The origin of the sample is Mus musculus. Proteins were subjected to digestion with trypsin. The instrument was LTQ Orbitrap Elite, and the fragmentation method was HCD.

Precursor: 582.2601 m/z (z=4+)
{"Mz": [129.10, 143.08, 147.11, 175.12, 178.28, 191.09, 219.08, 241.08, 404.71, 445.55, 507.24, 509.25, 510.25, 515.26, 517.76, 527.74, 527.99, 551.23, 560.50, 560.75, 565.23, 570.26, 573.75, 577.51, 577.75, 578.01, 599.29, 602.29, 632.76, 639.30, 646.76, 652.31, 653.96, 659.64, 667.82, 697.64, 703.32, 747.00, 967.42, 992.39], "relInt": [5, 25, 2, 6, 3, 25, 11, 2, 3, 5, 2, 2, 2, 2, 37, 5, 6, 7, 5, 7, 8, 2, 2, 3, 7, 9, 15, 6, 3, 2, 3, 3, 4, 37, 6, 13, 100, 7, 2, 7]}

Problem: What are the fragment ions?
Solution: 175.12 [y1], 515.26 [y5], 652.31 [y6], 404.71 [y7^2], 517.76 [y9^2], 599.29 [y10^2], 667.82 [y11^2], 445.55 [y11^3], 507.24 [y13^3], 602.29 [y15^3], 659.64 [y17^3], 703.32 [y18^3], 527.74 [y18^4], 747.00 [y19^3], 560.50 [y19^4], 219.08 [b2], 992.39 [b9], 565.23 [b10^2], 646.76 [b11^2], 509.25 [y9-NH3^2], 191.09 [a2], 577.75 [precursor-H2O^4], 578.01 [precursor-NH3^4], 527.99 [y18^4 iso1], 560.75 [y19^4 iso1]

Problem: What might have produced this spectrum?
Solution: SMMGDREGQHYPERHGGPER
Assignment confidence: 99%
Other candidates: none found